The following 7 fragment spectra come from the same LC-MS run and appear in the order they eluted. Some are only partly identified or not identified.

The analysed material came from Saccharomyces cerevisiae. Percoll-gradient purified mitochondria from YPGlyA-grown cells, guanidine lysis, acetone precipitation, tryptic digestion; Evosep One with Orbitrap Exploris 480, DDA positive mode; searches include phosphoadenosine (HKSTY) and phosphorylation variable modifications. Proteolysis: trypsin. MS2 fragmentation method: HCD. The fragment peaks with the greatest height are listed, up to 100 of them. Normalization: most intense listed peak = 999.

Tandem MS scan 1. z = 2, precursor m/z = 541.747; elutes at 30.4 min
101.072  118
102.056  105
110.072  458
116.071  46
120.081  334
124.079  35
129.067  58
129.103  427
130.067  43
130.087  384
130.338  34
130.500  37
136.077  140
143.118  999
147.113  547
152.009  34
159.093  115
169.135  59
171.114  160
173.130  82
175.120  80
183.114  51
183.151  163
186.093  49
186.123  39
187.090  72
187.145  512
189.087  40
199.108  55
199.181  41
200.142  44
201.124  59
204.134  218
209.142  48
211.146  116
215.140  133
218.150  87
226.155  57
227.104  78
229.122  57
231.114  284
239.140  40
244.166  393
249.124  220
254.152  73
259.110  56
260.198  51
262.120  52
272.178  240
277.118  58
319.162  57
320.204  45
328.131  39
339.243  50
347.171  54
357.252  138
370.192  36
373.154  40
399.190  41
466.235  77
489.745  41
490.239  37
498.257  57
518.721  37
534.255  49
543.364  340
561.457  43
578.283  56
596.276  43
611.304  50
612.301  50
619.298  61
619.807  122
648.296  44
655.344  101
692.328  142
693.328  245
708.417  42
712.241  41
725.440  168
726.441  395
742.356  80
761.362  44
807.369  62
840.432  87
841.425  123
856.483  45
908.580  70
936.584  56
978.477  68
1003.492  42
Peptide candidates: {"EFNPEFDGK": "90%"}
Fragment assignments:
y(1) 147.113
y(1)-H2O 129.103
y(1)-NH3 130.087
imm(F) 120.081
a(2) 249.124
y(2) 204.134
y(6) 692.328
a(1) 102.056
y(4) 466.235
b(2) 277.118
y(3) 319.162
b(2)-H2O 259.110
b(3)-H2O 373.154
y(2)-H2O 186.123

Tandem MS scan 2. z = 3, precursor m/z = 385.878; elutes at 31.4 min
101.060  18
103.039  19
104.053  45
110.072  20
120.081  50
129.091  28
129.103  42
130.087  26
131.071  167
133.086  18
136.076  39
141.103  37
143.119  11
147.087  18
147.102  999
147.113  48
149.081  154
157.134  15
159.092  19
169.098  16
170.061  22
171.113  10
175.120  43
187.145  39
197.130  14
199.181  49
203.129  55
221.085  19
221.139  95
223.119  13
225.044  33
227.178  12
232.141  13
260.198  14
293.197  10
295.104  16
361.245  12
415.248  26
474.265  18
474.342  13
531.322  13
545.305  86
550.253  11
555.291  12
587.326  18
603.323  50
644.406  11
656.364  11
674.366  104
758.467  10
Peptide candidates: no confident match

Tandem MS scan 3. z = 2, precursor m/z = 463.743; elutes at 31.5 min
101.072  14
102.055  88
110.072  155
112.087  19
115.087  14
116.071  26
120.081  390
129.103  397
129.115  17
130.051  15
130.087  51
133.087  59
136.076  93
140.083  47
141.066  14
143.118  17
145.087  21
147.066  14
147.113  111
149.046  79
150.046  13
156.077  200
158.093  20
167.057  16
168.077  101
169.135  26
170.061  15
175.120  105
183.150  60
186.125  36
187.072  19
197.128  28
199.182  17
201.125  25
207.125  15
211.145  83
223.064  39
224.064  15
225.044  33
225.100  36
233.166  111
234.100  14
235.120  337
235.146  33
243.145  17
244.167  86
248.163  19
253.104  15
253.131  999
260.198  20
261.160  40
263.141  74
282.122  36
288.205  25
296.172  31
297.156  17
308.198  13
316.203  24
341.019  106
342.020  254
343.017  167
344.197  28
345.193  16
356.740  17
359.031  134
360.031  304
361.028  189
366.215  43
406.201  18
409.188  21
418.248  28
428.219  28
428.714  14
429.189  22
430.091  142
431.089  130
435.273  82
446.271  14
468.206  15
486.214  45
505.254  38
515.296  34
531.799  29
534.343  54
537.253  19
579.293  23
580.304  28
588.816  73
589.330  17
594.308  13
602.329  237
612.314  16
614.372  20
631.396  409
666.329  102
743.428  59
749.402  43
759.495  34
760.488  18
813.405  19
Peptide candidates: {"LFSGLSM[Oxidation]R": "45%"}
Fragment assignments:
y(4)-NH3++ 253.131
imm(F) 120.081
y(6)-CH4SO 602.329
a(2) 233.166
y(1) 175.120
y(6) 666.329
y(7)-CH4SO 749.402
b(2) 261.160
y(4)-NH3 505.254
y(5)-CH4SO 515.296
y(5) 579.293
y(3) 409.188
y(1)-NH3 158.093
imm(R-NH3) 112.087
y(7) 813.405
imm(R) 129.115

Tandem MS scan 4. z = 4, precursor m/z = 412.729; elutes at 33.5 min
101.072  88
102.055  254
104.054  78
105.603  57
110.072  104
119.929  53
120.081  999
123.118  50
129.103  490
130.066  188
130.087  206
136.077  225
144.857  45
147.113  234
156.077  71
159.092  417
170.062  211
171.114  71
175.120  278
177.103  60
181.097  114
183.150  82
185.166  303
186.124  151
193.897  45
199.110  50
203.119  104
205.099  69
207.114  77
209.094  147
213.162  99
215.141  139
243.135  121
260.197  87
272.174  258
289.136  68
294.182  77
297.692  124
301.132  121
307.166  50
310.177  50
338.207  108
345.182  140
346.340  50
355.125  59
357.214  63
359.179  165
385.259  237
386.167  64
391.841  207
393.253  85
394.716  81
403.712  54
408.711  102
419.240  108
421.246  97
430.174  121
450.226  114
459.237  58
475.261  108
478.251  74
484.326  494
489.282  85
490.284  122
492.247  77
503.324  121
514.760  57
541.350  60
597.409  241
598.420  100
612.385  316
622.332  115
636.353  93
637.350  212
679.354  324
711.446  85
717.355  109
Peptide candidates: {"HREFFVTEVDKLK": "75%"}
Fragment assignments:
imm(F) 120.081
y(1)-H2O 129.103
imm(E) 102.055
y(1) 147.113
y(1)-NH3 130.087
b(5)++ 359.179
y(4) 503.324
b(7)-H2O++ 450.226
b(5) 717.355
imm(H) 110.072
b(6)++ 408.711
y(2) 260.197
y(6)-H2O++ 357.214
b(7)++ 459.237
b(8)-H2O++ 514.760

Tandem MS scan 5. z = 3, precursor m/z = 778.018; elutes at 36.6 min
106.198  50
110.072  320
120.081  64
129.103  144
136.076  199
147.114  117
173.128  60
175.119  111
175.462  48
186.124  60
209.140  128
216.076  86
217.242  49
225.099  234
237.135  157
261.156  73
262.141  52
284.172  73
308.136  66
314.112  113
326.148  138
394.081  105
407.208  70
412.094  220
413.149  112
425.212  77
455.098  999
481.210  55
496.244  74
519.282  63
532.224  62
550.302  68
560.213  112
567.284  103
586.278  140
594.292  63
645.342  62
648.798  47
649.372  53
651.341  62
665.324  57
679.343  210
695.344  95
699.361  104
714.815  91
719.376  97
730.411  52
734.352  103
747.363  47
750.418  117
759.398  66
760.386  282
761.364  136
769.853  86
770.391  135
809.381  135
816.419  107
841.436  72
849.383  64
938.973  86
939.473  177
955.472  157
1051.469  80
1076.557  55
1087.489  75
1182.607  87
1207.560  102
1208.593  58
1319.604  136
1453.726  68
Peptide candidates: unassigned

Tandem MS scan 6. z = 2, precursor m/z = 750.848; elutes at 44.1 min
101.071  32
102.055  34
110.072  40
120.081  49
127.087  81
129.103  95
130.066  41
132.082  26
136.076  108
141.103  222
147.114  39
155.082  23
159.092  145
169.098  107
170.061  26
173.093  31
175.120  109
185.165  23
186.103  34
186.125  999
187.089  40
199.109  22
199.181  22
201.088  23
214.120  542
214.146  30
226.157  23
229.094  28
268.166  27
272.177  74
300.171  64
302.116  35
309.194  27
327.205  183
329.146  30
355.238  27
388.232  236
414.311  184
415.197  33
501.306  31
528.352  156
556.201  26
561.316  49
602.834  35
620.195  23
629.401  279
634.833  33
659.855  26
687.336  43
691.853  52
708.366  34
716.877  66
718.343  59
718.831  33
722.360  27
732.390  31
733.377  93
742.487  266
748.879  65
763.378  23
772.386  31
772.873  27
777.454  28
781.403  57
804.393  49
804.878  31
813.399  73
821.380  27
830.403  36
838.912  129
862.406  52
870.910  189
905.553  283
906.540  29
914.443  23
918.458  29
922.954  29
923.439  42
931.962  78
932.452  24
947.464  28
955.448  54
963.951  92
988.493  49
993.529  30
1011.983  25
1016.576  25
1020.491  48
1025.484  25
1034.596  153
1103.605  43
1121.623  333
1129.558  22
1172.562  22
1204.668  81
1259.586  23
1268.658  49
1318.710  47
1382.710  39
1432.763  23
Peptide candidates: no peptide assigned

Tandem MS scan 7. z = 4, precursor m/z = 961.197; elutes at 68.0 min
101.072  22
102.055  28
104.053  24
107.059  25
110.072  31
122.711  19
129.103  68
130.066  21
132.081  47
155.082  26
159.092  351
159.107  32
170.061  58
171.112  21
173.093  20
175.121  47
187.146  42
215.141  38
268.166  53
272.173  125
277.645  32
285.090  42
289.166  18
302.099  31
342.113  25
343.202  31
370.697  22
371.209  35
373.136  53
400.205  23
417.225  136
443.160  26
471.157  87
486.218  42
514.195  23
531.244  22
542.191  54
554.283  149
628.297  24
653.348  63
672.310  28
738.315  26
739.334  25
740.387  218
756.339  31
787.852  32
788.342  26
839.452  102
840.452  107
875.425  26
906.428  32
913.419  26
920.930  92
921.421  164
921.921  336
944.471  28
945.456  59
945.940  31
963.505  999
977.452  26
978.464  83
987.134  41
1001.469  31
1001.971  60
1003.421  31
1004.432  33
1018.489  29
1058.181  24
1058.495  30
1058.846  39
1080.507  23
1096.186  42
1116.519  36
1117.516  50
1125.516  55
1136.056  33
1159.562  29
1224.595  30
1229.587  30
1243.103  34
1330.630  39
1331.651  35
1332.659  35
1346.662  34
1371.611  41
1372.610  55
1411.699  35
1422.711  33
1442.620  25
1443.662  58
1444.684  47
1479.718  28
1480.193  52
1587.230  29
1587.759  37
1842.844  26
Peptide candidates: not identified